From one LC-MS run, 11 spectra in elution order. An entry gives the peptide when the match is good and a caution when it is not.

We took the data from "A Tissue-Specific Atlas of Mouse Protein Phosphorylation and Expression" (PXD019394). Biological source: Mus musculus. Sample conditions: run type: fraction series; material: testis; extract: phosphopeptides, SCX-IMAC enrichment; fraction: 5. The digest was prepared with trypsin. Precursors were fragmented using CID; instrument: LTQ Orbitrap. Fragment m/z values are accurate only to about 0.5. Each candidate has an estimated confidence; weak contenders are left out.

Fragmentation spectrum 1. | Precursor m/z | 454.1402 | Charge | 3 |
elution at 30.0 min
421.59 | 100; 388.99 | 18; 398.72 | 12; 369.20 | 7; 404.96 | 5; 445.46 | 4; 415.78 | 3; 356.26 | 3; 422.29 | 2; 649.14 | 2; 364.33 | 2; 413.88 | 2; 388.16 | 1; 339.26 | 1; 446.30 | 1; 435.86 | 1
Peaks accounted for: y3 369.20, y7-H3PO4++ 356.26, precursor-H3PO4+++ 421.59
Leading candidate: S[+79.9663]GS[+79.9663]C[+57.0215]SSVS[+79.9663]PPR
Estimated confidence: unlikely, 10%
Competing matches: S[+79.9663]GSC[+57.0215]SS[+79.9663]VS[+79.9663]PPR (unlikely, 5%); SGS[+79.9663]C[+57.0215]SS[+79.9663]VS[+79.9663]PPR (unlikely, 5%); S[+79.9663]GSC[+57.0215]S[+79.9663]SVS[+79.9663]PPR (unlikely, 5%)
The doubt is over which residue is modified.

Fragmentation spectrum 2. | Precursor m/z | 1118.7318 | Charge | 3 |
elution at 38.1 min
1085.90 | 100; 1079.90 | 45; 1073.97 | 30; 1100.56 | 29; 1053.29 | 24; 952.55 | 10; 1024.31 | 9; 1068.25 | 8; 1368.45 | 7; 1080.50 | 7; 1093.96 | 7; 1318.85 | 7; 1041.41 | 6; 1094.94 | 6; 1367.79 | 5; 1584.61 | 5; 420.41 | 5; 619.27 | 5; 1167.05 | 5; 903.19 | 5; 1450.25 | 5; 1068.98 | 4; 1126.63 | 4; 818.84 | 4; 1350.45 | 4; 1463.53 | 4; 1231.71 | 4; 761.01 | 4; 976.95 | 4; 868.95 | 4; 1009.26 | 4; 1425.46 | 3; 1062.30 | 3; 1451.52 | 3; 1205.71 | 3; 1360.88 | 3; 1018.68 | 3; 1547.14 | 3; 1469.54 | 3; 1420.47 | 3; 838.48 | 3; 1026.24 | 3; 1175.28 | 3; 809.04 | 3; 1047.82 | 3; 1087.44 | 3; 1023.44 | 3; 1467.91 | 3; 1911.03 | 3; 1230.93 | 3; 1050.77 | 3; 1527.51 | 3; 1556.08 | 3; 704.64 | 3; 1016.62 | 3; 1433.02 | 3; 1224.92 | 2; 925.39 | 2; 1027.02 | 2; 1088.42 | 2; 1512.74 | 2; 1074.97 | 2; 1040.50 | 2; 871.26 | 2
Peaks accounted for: y8 838.48, y9 925.39, y10 1040.50, y17++ 952.55, y20++ 1167.05, y25++ 1425.46, y27++ 1512.74, y28++ 1556.08, y29++ 1584.61, b7 619.27, y10-NH3 1023.44, y18-H3PO4++ 976.95, y27-H3PO4++ 1463.53, y29-H3PO4+++ 1024.31, b26-H3PO4++ 1360.88, precursor-H3PO4+++ 1085.90
Leading candidate: NAGSSSDGTEDS[+79.9663]DFS[+79.9663]TDLEHTDSSESDGTSR at M+1
Estimated confidence: likely, 70%
Competing matches: NAGSSSDGT[+79.9663]EDSDFS[+79.9663]TDLEHTDSSESDGTSR at M+1 (unlikely, 10%); NAGSSSDGTEDS[+79.9663]DFST[+79.9663]DLEHTDSSESDGTSR at M+1 (unlikely, 10%)
The doubt is over which residue is modified.

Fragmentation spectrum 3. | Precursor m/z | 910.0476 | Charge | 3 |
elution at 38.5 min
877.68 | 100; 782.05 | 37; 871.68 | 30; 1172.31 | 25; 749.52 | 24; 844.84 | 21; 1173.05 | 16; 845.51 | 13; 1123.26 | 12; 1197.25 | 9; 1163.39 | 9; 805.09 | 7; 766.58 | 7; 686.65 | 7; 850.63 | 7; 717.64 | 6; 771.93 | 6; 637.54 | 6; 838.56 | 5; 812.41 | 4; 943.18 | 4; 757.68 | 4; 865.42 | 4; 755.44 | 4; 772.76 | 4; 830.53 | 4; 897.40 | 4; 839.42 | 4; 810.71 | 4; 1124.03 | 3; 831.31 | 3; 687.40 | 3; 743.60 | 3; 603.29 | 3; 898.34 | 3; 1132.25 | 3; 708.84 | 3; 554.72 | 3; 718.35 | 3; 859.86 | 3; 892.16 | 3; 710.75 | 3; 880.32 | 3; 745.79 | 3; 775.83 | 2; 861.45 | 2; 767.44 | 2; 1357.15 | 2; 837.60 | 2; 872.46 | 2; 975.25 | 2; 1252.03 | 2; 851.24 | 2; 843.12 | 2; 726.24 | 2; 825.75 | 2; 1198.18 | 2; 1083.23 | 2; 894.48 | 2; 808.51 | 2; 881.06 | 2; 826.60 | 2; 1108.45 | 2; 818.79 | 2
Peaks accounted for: y8 897.40, y14++ 830.53, y16++ 943.18, y19+++ 749.52, y20++ 1172.31, y20+++ 782.05, b10 1197.25, b14++ 859.86, y15-H3PO4++ 845.51, y20-H3PO4++ or y19++ 1123.26, y20-H2O++ or y20-NH3++ 1163.39, precursor-H3PO4+++ 877.68, b10 isotope 1198.18
Leading candidate: MSS[+79.9663]PPPS[+79.9663]PQKC[+57.0215]PS[+79.9663]PISEHNGLIK
Estimated confidence: possible, 60%
Competing matches: MS[+79.9663]SPPPS[+79.9663]PQKC[+57.0215]PS[+79.9663]PISEHNGLIK (unlikely, 20%); MS[+79.9663]S[+79.9663]PPPSPQKC[+57.0215]PS[+79.9663]PISEHNGLIK (unlikely, 10%)
The doubt is over which residue is modified.

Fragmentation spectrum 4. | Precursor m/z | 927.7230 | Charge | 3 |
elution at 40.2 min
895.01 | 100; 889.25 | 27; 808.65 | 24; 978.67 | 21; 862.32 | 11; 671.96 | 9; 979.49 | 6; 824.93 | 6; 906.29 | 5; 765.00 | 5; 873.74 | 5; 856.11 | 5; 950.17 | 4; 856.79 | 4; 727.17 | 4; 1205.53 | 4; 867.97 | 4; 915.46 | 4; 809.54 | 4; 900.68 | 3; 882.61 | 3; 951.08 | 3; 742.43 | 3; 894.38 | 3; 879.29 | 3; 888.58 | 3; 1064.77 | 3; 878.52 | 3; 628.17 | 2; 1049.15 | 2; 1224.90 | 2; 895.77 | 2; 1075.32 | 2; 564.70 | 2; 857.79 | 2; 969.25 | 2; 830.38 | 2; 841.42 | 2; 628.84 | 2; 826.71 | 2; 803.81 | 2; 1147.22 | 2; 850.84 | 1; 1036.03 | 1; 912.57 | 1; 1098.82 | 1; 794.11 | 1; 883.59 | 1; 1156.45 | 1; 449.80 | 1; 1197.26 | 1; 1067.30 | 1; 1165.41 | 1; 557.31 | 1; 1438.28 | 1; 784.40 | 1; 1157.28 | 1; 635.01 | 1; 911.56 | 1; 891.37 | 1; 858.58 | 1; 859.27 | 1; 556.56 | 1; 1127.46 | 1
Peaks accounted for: y8 742.43, y13++ 671.96, y14++ 765.00, y15++ 808.65, y18++ 950.17, y19++ 978.67, y21++ 1064.77, b24++ 1224.90, b8-H3PO4 727.17, precursor-H3PO4+++ 895.01
Leading candidate: M[+15.9949]GS[+79.9663]GGS[+79.9663]GDGPSVSWSQQTRPAAAVTGR at M+1
Estimated confidence: confident, 99%

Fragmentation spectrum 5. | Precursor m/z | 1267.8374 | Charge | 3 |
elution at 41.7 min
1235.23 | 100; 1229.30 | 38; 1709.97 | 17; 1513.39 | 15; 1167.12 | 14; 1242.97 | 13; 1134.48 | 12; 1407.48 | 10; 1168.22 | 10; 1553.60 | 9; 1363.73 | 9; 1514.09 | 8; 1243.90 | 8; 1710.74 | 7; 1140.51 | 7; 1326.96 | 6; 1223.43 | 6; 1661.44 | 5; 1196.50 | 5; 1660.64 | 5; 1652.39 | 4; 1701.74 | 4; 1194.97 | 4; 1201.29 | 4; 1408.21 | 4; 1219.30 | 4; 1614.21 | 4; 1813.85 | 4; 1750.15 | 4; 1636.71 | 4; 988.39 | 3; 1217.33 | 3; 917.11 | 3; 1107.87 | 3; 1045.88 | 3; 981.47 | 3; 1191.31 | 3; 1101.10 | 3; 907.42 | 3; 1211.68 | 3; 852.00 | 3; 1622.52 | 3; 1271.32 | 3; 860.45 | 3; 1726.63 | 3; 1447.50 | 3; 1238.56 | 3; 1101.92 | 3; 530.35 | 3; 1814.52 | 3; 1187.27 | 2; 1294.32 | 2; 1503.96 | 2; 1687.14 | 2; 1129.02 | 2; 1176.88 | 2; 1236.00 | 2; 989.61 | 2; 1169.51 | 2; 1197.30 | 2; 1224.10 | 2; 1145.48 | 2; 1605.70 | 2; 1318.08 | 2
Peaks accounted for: y5 530.35, y16++ 852.00, y23++ 1242.97, y24++ 1271.32, y26++ 1363.73, y29++ 1513.39, y32++ 1709.97, y34+++ 1229.30, y11-H2O 1169.51, b12-H3PO4 1219.30, b31-H3PO4++ 1622.52, y27++ or b26++ 1407.48, precursor-H3PO4+++ 1235.23
Leading candidate: NST[+79.9663]PS[+79.9663]EPDSGQGPPAEEEEGEEEAAKEEAEAQGVR at M+1
Estimated confidence: unlikely, 35%
Competing matches: NS[+79.9663]TPS[+79.9663]EPDSGQGPPAEEEEGEEEAAKEEAEAQGVR at M+1 (unlikely, 20%); NST[+79.9663]PSEPDS[+79.9663]GQGPPAEEEEGEEEAAKEEAEAQGVR at M+1 (unlikely, 15%); NS[+79.9663]T[+79.9663]PSEPDSGQGPPAEEEEGEEEAAKEEAEAQGVR at M+1 (unlikely, 10%)
The doubt is over which residue is modified.

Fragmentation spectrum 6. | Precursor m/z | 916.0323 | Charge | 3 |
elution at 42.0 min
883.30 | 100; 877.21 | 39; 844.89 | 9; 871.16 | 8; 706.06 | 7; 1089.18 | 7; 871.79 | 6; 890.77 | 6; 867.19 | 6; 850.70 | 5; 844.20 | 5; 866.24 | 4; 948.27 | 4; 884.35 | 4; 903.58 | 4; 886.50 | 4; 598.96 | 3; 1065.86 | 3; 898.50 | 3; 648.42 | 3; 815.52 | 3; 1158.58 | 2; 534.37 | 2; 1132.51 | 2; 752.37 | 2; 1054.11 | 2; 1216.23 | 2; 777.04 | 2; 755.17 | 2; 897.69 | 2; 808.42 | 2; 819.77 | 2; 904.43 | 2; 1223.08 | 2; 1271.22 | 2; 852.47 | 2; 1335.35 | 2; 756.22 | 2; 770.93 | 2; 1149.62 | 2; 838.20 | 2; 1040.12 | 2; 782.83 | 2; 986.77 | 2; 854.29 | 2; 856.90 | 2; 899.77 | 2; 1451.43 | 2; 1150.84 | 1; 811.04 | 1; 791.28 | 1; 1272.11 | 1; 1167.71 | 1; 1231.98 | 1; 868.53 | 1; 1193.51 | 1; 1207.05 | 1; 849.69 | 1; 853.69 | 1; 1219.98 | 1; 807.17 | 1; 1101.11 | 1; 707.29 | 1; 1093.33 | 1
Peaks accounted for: y6 752.37, y7 867.19, y11++ 648.42, y19++ 1132.51
Leading candidate: GQES[+79.9663]SS[+79.9663]DQEQVDVESIDFSKENK at M+1
Estimated confidence: possible, 50%
Competing matches: GQESS[+79.9663]S[+79.9663]DQEQVDVESIDFSKENK at M+1 (unlikely, 20%); GQES[+79.9663]S[+79.9663]SDQEQVDVESIDFSKENK at M+1 (unlikely, 20%)
The doubt is over which residue is modified.

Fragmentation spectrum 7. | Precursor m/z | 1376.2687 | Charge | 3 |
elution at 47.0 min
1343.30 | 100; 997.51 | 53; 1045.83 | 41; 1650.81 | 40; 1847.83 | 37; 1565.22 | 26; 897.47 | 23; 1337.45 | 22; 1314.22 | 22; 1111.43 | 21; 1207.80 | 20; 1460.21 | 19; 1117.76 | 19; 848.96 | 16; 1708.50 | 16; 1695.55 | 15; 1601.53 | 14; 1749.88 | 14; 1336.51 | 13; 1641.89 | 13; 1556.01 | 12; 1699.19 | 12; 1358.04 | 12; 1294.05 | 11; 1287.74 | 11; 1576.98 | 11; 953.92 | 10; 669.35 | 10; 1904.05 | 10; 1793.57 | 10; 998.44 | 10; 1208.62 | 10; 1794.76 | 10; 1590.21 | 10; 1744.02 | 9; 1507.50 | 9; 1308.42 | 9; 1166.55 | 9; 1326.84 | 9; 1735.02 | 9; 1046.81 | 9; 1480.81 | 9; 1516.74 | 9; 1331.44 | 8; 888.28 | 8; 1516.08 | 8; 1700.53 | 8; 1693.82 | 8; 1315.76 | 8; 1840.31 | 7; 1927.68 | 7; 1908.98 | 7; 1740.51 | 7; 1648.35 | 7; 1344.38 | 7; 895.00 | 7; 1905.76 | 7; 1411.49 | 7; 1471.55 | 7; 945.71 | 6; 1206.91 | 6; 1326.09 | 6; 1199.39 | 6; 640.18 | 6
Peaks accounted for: y9 997.51, y11 1207.80, y12 1336.51, y16++ 848.96, y17++ 897.47, y18++ 953.92, y20++ 1045.83, y21++ 1111.43, y27++ 1480.81, y30++ 1650.81, y31++ 1708.50, y32++ 1744.02, y36+++ 1314.22, b6 640.18, b27++ 1460.21, b33++ 1749.88, b35++ 1847.83, y30-H2O++ 1641.89, b27-H3PO4++ 1411.49, b29-H3PO4++ 1516.08, b31-H2O++ 1648.35, b11 or b22-H3PO4++ 1166.55, precursor-H3PO4+++ 1343.30, y9 isotope 998.44, y11 isotope 1208.62
Leading candidate: ADPQDLADPQDRGDS[+79.9663]QDMPSLPGTSDEPIPSGQPVC[+57.0215]PR at M+1
Estimated confidence: probable, 90%

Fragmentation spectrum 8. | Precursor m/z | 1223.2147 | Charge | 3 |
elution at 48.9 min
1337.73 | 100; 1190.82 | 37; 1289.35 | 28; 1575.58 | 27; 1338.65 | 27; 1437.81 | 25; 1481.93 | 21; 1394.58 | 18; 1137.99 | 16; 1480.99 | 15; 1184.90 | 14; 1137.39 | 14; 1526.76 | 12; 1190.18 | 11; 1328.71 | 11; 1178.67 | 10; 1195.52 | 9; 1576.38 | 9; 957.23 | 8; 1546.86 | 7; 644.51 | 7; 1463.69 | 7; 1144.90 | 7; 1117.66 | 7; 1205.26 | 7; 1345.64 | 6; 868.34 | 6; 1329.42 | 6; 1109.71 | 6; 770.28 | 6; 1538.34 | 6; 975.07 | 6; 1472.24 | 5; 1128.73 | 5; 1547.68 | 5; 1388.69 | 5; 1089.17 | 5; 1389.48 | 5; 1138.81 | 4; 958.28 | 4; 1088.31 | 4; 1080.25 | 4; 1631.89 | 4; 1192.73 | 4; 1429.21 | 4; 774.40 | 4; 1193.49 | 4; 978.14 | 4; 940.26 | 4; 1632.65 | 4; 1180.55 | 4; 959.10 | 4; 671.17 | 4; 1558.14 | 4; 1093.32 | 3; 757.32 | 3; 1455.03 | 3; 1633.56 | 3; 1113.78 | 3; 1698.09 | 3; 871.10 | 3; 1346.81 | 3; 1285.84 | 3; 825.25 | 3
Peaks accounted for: y6 644.51, y8 868.34, y19++ 978.14, y22++ 1137.99, y23++ 1195.52, y25++ 1289.35, y26++ 1337.73, y27++ 1394.58, y28++ 1437.81, y29++ 1480.99, y30++ 1546.86, y31++ 1575.58, y8-H3PO4 770.28, y26-H2O++ 1328.71, y28-H3PO4++ 1388.69, b24-H2O++ 1184.90, b35-H3PO4++ 1698.09
Leading candidate: ESTSLGMSSLPTSDGFDHPAPSGQSPEVGS[+79.9663]PTSLAR at M+1
Estimated confidence: possible, 60%
Competing matches: ESTSLGMSSLPTSDGFDHPAPSGQ[+0.9840]SPEVGS[+79.9663]PTSLAR (unlikely, 20%); ESTSLGMSSLPTSDGFDHPAPSGQSPEVGSPTS[+79.9663]LAR at M+1 (unlikely, 10%)

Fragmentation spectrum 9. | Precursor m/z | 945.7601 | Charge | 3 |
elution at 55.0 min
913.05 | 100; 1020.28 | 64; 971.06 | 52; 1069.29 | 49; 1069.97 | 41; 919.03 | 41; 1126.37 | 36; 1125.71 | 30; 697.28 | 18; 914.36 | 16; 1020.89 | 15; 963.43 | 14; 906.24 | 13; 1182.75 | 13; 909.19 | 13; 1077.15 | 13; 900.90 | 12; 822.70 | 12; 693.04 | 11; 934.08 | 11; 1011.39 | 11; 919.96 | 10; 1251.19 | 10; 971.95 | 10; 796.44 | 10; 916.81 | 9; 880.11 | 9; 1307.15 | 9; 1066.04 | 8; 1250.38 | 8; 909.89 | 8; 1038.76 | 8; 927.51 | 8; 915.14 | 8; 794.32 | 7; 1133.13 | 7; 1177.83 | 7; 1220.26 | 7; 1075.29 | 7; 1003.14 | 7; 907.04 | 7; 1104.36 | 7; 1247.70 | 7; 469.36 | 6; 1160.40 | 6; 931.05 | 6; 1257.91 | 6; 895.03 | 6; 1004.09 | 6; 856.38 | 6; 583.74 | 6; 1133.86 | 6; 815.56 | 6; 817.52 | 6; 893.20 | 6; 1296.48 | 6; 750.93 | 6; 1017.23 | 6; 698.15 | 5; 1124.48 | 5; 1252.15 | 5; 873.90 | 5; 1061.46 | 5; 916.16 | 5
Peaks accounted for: y14++ 822.70, y15++ 880.11, y16++ 963.43, y18++ 1069.29, y19++ 1126.37, y20++ 1182.75, y22++ 1296.48, b6 697.28, b7 796.44, y16-H3PO4++ 914.36, y17-H3PO4++ 971.06, y19-H3PO4++ 1077.15, y22-H3PO4++ 1247.70, y17++ or y18-H3PO4++ 1020.28, precursor-H3PO4+++ 913.05, b6 isotope 698.15
Leading candidate: LEDLLIVIS[+79.9663]DS[+79.9663]DGEETKEENGLQK at M+1
Estimated confidence: possible, 50%
Competing matches: LEDLLIVIS[+79.9663]DSDGEET[+79.9663]KEENGLQK at M+1 (unlikely, 20%); LEDLLIVISDS[+79.9663]DGEET[+79.9663]KEENGLQK at M+1 (unlikely, 15%)
The doubt is over which residue is modified.

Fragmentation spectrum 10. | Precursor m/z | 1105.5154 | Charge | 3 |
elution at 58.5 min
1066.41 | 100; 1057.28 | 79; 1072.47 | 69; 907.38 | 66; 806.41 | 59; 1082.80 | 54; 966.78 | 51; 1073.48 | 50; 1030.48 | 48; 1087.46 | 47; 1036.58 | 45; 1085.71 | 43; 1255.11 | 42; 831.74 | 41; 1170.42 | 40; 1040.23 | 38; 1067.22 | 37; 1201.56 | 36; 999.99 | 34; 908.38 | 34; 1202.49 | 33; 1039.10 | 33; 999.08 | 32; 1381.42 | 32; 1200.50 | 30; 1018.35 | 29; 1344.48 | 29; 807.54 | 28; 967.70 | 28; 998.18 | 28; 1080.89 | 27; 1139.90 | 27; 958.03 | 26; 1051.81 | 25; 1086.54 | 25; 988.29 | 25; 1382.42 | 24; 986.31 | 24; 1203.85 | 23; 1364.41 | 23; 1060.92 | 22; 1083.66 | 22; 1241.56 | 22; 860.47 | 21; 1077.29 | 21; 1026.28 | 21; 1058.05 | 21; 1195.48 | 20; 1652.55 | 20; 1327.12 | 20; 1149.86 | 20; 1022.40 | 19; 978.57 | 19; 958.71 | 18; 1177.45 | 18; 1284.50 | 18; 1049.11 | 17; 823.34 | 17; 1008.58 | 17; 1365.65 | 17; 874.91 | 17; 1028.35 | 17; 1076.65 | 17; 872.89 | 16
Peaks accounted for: y6 806.41, y7 907.38, y8 1036.58, y20++ 1082.80, y24++ 1327.12, b14 1381.42, b17 1652.55, b25++ 1255.11, b24-H2O++ 1195.48, y21++ or b23++ 1139.90, y6 isotope 807.54, y7 isotope 908.38, b14 isotope 1382.42
Leading candidate: IASSSSENNFLSGSPSSPMGDILQ[+0.9840]TPQFQMR
Estimated confidence: likely, 65%
Competing matches: IASSSSENN[+0.9840]FLSGSPSSPMGDILQTPQFQMR (unlikely, 10%); IASSSSEN[+0.9840]NFLSGSPSSPMGDILQTPQFQMR (unlikely, 10%)
The doubt is over which residue is modified.

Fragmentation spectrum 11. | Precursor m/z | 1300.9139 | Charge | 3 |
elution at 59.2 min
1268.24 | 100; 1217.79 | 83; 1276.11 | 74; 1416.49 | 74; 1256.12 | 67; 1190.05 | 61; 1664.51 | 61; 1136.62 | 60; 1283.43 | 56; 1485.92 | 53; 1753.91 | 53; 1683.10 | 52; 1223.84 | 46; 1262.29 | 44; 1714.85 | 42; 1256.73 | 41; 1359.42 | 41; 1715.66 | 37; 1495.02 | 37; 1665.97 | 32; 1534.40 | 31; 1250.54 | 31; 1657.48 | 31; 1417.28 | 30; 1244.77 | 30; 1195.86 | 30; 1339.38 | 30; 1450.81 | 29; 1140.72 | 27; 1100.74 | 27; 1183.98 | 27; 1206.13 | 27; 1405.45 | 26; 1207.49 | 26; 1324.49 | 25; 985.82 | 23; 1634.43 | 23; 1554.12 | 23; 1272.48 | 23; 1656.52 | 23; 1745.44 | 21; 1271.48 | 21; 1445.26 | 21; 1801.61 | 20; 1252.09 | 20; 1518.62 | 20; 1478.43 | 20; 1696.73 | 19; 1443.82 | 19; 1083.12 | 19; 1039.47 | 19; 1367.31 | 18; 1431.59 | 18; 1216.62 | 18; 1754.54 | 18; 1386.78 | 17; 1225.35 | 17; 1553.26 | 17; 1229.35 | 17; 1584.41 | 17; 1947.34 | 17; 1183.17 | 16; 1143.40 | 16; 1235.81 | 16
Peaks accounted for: y9 1183.17, y10 1339.38, y25++ 1495.02, y29++ 1714.85, b10 1039.47, b14 1485.92, b25++ 1359.42, b26++ 1416.49, b30++ 1696.73, b31++ 1753.91, b21-H2O++ 1100.74, b27-H3PO4++ 1450.81, b28-H3PO4++ 1534.40, y29-H3PO4++ or y28++ 1665.97, precursor-H3PO4+++ 1268.24
Leading candidate: LASSLPQTLKEESTSAENMSLETLRNS[+79.9663]S[+79.9663]PEDLFD at M+1
Estimated confidence: unlikely, 30%
Competing matches: LASSLPQTLKEES[+79.9663]TSAENMSLETLRNSS[+79.9663]PEDLFD at M+1 (unlikely, 15%); LASSLPQTLKEESTS[+79.9663]AENMSLETLRNSS[+79.9663]PEDLFD at M+1 (unlikely, 15%); LASSLPQTLKEESTSAENMS[+79.9663]LETLRNSS[+79.9663]PEDLFD at M+1 (unlikely, 10%)
The doubt is over which residue is modified.